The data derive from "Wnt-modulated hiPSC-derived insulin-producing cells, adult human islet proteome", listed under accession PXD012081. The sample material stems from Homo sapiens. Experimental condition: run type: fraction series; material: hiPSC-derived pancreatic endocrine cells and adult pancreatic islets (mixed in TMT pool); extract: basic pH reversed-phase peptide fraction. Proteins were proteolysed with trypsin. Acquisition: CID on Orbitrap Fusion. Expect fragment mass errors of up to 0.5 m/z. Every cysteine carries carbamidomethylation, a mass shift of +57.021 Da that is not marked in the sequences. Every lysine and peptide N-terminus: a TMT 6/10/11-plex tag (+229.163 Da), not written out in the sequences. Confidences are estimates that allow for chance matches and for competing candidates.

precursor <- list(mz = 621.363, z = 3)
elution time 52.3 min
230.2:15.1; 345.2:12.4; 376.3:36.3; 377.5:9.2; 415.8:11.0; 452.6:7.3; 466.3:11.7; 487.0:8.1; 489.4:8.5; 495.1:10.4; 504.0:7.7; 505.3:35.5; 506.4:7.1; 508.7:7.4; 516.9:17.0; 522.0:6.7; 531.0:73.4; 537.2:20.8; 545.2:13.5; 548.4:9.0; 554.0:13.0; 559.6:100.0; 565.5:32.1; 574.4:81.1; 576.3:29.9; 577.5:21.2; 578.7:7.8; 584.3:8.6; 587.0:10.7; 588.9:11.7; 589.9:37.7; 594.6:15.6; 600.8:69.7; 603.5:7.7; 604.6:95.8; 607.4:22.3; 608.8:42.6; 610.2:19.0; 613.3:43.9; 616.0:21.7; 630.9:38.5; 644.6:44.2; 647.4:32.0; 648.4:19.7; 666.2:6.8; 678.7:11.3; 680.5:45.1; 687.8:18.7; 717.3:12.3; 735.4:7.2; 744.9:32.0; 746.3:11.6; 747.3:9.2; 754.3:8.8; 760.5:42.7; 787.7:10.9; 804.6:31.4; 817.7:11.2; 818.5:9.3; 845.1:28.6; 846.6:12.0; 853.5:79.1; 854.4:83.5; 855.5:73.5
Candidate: TREETAAQVASLK
Confidence: favoured, 80%
Close rivals: something else [outside chance, 20%]
Measured neutral mass: 1861.067 Da
Peaks accounted for: 376.3 y1; 489.4 y2; 576.3 y3; 647.4 y4; 746.3 y5; 508.7 y8++; 559.6 y9++; 846.6 b5; 495.1 b7++; 608.8 b9++; 377.5 y1 M+1